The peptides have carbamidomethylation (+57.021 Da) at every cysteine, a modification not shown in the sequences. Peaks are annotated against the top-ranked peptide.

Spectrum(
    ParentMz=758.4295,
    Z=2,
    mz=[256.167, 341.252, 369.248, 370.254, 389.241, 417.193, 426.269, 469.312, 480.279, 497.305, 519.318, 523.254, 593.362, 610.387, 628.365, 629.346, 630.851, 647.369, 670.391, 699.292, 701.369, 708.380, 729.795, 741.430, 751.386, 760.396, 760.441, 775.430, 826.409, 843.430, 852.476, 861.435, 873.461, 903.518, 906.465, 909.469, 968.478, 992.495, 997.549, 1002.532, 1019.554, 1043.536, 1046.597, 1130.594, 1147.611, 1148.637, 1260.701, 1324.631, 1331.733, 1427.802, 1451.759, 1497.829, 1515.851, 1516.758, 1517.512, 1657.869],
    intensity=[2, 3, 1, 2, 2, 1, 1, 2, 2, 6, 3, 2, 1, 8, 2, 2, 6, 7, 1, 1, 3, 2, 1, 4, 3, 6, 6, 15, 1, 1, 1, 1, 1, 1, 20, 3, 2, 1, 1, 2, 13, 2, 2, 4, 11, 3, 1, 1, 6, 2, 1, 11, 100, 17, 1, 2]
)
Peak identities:
- y4, 519.318
- y5, 647.369
- y6, 775.430
- y7, 906.465
- y8, 1019.554
- y9, 1147.611
- y10, 1260.701
- y10²⁺, 630.851
- y11, 1331.733
- b3, 256.167
- b4, 369.248
- b5, 497.305
- b6, 610.387
- b7, 741.430
- b9, 997.549
- y8-NH3, 1002.532
- y9-NH3, 1130.594
- b5-NH3, 480.279
- b6-NH3, 593.362
- a4, 341.252
- a5, 469.312
- precursor, 1515.851
- internal ALQL, 426.269
Likeliest peptide: LAALQLMQQK[hydroxyisobutyryl]ASK - probable, 85%
Elemental formula: C66H118N18O20S
Calculated mass: 1514.8490 Da
Matched intensity: 71%
Taxon: Mus musculus
Order not fixed by the main ion series: L1-A2, K10-K13

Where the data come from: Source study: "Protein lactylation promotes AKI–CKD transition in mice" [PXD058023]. Organism(s): Mus musculus. Sample conditions: material: kidney. Peptides were produced with trypsin as the protease. Measurements were performed with timsTOF Pro as the instrument. These are deconvoluted peaks, so an ion of higher charge, the precursor included, can appear at its 1+ m/z.